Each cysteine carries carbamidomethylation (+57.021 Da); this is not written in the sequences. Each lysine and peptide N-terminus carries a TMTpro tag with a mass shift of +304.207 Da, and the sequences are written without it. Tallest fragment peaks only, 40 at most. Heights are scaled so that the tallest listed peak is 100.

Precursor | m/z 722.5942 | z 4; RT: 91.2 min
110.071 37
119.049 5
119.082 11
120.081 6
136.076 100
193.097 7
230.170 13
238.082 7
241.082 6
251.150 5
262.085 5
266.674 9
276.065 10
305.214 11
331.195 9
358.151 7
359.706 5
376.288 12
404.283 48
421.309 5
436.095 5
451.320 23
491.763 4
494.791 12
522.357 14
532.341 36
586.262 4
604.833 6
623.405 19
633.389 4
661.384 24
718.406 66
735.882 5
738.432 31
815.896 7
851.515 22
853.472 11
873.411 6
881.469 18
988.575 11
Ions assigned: 110.071 Imm-H, 120.081 Imm-F, 136.076 Imm-Y, 251.150 int. HL, 262.085 int. TC, 276.065 int. CD, 305.214 tag ion, 358.151 int. GYH, 376.288 a1, 404.283 b1, 436.095 int. CDC, 451.320 y1, 494.791 y6^2+, 522.357 y2, 532.341 b2, 604.833 y8^2+, 623.405 y3, 633.389 a3, 661.384 b3, 718.406 b4, 735.882 y10^2+, 738.432 y4, 815.896 y11^2+, 851.515 y5, 853.472 a5, 873.411 y12^2+, 881.469 b5, 988.575 y6
Peptide matches:
#1 VQEGYTCDCFDGYHLDTAK 99%
Elemental formula: C113[13C]14H189N27[15N]4O41S2 | Monoisotopic mass: 2886.3450 Da | Precursor mass error: +0.9 ppm | Explained intensity: 87% | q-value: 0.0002 | Source protein: Latent-transforming growth factor beta-binding protein 1 (LTBP1, Q14766) | Residues: 1639-1657 | Taxon: Homo sapiens

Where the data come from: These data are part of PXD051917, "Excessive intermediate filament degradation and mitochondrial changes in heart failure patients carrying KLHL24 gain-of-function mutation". This sample is of Homo sapiens origin. The proteins underwent trypsin digestion. Which instrument and fragmentation? Orbitrap Exploris 480 and HCD.